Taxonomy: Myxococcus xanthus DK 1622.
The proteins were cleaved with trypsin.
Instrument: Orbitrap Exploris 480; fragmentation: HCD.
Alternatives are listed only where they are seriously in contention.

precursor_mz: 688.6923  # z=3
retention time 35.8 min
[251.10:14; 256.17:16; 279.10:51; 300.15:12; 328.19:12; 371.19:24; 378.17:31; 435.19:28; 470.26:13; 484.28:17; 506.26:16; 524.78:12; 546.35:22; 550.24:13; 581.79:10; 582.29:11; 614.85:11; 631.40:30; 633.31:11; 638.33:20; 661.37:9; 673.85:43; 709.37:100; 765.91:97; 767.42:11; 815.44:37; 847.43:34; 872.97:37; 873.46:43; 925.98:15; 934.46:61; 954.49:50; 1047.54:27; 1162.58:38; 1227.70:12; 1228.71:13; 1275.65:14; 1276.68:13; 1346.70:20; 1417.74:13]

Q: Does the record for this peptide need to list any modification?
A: No, none to report.

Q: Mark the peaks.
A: int. YD-CO 251.10, int. LAA 256.17, int. YD 279.10, int. ALD 300.15, int. DVL 328.19, int. AALD 371.19, int. VYD 378.17, b4 435.19, y11 2+ 581.79, y11 2+ isotope 582.29, y12 2+ 638.33, y6 661.37, y13 2+ 673.85, y14 2+ 709.37, y15 2+ 765.91, y16 2+ 815.44, y8 847.43, y17 2+ 872.97, y9 934.46, y18 2+ 954.49, y10 1047.54, y11 1162.58, y12 1275.65, y13 1346.70, y14 1417.74

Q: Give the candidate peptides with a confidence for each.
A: GVYDVLAALDLSGEDAATRK, probability 0.99

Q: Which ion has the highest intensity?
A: Peak at m/z 709.37, assigned y14 2+: the last 14 residues (AALDLSGEDAATRK), charge 2+.

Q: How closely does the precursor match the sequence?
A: Error in ppm: +0.8 (calculated m/z 688.6918).